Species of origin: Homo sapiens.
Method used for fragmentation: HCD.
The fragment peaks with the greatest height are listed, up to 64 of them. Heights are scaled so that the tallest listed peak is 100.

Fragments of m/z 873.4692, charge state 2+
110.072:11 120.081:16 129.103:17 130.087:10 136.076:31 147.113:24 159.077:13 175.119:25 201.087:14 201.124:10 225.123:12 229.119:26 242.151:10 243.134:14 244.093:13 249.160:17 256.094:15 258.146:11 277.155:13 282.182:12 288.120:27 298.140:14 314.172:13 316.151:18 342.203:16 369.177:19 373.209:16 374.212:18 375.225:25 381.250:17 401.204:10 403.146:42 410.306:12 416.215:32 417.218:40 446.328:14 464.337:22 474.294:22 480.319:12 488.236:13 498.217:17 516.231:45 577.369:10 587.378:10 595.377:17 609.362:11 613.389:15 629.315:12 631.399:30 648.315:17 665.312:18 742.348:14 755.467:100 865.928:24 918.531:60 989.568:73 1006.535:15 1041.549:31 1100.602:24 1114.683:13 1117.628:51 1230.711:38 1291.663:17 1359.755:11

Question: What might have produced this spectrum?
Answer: IDSAELQAYPALVVEK - 0.99

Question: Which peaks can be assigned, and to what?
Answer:
| m/z | ion |
|---|---|
| 129.103 | y1-H2O |
| 130.087 | y1-NH3 |
| 136.076 | Imm-Y |
| 147.113 | y1 |
| 159.077 | int SA |
| 201.087 | int AE |
| 201.124 | a2 |
| 225.123 | int EL-H2O |
| 229.119 | b2 |
| 242.151 | int LQ |
| 243.134 | int EL |
| 258.146 | y2-H2O |
| 282.182 | int PAL |
| 288.120 | int SAE |
| 298.140 | b3-H2O |
| 314.172 | int AEL |
| 316.151 | b3 |
| 369.177 | b4-H2O |
| 375.225 | y3 |
| 381.250 | int PALV |
| 401.204 | int SAEL |
| 403.146 | int DSAE |
| 474.294 | y4 |
| 480.319 | int PALVV |
| 488.236 | a5 |
| 498.217 | b5-H2O |
| 516.231 | b5 |
| 587.378 | y5 |
| 609.362 | int PALVVE |
| 629.315 | b6 |
| 755.467 | y7 |
| 918.531 | y8 |
| 989.568 | y9 |
| 1100.602 | y10-NH3 |
| 1117.628 | y10 |
| 1230.711 | y11 |
| 1359.755 | y12 |

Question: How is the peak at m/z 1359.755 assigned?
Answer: That's y12 at m/z 1359.755, in other words the last 12 residues (ELQAYPALVVEK), charge 1+.

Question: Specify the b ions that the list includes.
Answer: b2, b3, b5 and b6.

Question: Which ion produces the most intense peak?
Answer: The ion observed at m/z 755.467 is y7. It represents the last 7 residues (PALVVEK), charge 1+.